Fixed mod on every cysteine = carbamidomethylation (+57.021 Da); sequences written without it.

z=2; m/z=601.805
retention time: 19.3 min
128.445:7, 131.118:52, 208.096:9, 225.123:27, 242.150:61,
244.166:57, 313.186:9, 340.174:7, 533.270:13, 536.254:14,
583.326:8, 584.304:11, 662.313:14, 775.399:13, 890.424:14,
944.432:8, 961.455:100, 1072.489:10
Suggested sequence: LQADIENQSGK (99%)
Calculated monoisotopic mass: 1201.5939 Da; Bond coverage: 5 of 10; From protein: Arrestin domain-containing protein 1 (ARRDC1, A0A8C0RDZ2); Position in protein: 185-195; Taxon: Canis lupus
Peak annotations:
- b2-NH3, 225.123
- b2, 242.150
- b3, 313.186
- y5, 533.270
- y10-H2O++, 536.254
- y6, 662.313
- y7, 775.399
- y8, 890.424
- y9-NH3, 944.432
- y9, 961.455
- y10-NH3, 1072.489

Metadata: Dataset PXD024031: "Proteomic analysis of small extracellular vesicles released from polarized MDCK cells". The sample material stems from Canis lupus familiaris. Serum-free media cleared by stepwise centrifugation and 0.22 µm filtration; sEVs pelleted by ultracentrifugation (P100); TCA precipitation; DTT/iodoacetic acid; trypsin; SCX and C18 tip cleanup; EASY-nLC 1200 with Q Exactive Plus, data-dependent MS/MS. Recorded for this sample: strain: MDCK; material: small extracellular vesicles (100,000 g pellet) from conditioned medium; medium: culture medium without fetal bovine serum. The proteins were cleaved with trypsin.